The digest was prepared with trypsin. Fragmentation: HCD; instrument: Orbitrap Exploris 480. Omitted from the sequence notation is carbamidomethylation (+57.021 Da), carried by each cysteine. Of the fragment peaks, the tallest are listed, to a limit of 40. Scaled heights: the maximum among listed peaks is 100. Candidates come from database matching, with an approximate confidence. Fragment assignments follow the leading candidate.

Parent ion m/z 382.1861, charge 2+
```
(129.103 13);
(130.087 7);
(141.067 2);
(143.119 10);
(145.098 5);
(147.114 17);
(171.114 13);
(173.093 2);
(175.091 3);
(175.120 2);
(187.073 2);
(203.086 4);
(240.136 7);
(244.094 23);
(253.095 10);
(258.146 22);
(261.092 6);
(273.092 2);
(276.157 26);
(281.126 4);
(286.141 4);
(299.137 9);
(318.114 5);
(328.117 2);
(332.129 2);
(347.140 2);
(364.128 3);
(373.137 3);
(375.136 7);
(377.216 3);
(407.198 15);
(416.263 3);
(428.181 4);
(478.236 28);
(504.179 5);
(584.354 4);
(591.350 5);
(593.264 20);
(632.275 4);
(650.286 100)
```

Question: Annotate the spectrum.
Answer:
y1-H2O 129.103
y1-NH3 130.087
a2 143.119
y1 147.114
b2 171.114
int(AM-CO) 175.091
int(DA) 187.073
int(AM) 203.086
int(GDA) 244.094
a3 258.146
int(ME) 261.092
y2 276.157
b3 286.141
int(DAM) 318.114
int(AME) 332.129
int(GDAM) 375.136
y3 407.198
y4 478.236
y5 593.264
y6-H2O 632.275
y6 650.286

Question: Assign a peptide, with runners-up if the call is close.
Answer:
1. LGDAMEK	0.99

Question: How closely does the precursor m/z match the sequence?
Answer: The theoretical value, m/z 382.1864, yields a relative error of -0.7 ppm.

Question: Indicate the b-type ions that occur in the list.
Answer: b2 and b3.

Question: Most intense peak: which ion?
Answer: m/z 650.286 corresponds to y6, i.e. the last 6 residues (GDAMEK), charge 1+.